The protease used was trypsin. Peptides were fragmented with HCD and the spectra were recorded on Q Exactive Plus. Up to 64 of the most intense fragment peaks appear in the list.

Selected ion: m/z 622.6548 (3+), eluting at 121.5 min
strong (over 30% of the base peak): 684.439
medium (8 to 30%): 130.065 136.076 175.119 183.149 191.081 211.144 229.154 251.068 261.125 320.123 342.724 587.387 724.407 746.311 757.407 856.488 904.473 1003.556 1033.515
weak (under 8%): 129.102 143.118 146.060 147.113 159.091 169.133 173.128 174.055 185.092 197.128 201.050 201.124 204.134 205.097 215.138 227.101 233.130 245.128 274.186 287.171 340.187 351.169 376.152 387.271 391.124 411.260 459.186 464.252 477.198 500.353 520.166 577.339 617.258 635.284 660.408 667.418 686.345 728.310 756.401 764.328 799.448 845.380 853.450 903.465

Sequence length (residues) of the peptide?
Length: 16 residues.

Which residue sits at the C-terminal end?
Arginine (R).

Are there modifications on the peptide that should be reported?
Yes; oxidation on M1.

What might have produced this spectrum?
1. M(+15.99)LDTWTVFGDPSLLVR	confident

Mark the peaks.
159.091: Imm-W
173.128: int TV-CO
175.119: y1
185.092: int PS
197.128: b2-CH4SO
201.124: int TV
205.097: int FG
233.130: a2
261.125: b2
274.186: y2
320.123: int FGD
342.724: y6(2+)
376.152: b3
387.271: y3
411.260: int PSLL
459.186: b4-H2O
477.198: b4
500.353: y4
587.387: y5
667.418: y6-NH3
684.439: y6
746.311: b6-H2O
764.328: b6
845.380: b7-H2O
856.488: y8
1003.556: y9

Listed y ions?
y1, y2, y3, y4, y5, y6, y8 and y9.

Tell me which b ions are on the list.
b2, b3, b4 and b6.